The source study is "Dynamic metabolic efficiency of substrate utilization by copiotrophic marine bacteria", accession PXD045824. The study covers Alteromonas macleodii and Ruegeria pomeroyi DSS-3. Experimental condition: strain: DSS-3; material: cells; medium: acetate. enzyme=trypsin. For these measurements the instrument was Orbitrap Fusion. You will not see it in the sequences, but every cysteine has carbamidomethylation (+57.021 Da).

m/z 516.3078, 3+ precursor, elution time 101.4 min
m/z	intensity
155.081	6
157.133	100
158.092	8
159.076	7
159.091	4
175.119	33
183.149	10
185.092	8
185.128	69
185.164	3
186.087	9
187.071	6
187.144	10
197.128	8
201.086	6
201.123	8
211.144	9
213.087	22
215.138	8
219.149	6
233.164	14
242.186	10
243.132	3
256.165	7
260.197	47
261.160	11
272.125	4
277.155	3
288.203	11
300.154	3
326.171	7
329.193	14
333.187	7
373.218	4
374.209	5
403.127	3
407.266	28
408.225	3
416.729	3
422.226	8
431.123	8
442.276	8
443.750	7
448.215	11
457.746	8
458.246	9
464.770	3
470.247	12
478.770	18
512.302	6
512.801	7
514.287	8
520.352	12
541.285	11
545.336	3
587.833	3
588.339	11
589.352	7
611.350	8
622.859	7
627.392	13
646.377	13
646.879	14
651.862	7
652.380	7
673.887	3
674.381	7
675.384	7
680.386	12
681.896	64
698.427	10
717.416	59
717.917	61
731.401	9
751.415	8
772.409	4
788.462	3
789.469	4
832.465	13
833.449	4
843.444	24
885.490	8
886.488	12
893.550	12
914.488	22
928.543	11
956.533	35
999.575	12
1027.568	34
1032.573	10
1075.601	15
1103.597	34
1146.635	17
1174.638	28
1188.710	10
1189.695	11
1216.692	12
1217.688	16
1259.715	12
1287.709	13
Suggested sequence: LAANQRPLYLFLK
Confidence: highly likely
Next best: LAANQRPYLLFLK [less likely]
The peaks leave doubt about the order of one residue pair.
Chemical formula: C74H119N19O17
Error: -1.0 ppm
Source protein: NADH dehydrogenase I, L subunit (nuoL, Q5LPT4)
Protein positions: 617-629
Matched peaks, taking the likeliest candidate: 157.133 (a2); 185.128 (b2); 242.186 (y2-H2O); 256.165 (b3); 260.197 (y2); 374.209 (internal-PLY); 407.266 (y3); 470.247 (internal-ANQR); 514.287 (b9++); 520.352 (y4); 589.352 (y9++); 646.377 (y10++); 646.879 (y10++ iso1); 681.896 (y11++); 717.416 (y12++); 717.917 (y12++ iso1); 751.415 (b7); 893.550 (y7); 999.575 (a9); 1027.568 (b9); 1287.709 (b11)